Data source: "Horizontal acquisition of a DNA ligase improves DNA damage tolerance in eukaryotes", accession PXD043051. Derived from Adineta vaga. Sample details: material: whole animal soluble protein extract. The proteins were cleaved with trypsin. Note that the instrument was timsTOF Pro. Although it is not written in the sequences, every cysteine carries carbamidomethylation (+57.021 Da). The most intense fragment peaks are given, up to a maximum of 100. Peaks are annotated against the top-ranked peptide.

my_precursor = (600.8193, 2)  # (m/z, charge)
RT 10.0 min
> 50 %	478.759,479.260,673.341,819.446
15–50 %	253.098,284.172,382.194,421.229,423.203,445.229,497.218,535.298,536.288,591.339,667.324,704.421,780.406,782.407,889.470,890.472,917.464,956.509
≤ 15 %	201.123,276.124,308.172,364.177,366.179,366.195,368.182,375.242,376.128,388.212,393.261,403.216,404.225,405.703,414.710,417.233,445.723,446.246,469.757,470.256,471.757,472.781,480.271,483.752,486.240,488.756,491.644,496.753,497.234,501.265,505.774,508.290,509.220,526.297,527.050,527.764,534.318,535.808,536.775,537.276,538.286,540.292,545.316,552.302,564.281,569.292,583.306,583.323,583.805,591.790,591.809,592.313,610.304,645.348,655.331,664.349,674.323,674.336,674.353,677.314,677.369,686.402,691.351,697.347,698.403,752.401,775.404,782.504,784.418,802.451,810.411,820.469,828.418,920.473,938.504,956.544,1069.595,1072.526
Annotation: 284.172 -> y2 +HK | 421.229 -> y3 +H | 534.318 -> y4 +L | 591.339 -> y5 +G | 704.421 -> y6 +I | 819.446 -> y7 +D | 956.509 -> y8 +H | 478.759 -> y8++ | 1069.595 -> y9 +L | 535.298 -> y9++ | 382.194 -> b3 +MLH | 497.218 -> b4 +D | 610.304 -> b5 +I | 667.324 -> b6 +G | 780.406 -> b7 +L | 917.464 -> b8 +H | 527.764 -> b9++ +H | 938.504 -> y8-H2O | 469.757 -> y8-H2O++ | 526.297 -> y9-H2O++ | 364.177 -> b3-H2O | 889.470 -> a8 | 591.809 -> prec-H2O++ | 592.313 -> prec-NH3++ | 308.172 -> int GLH | 366.179 -> int LHD | 388.212 -> int LHH | 445.229 -> int GLHH | 479.260 -> int LHDI | 890.472 -> a8 iso1
Sequence: MLHDIGLHHK, near certain
Calculated mass: 1199.6233 Da; Precursor mass error: +0.6 ppm; Explained intensity: 58%; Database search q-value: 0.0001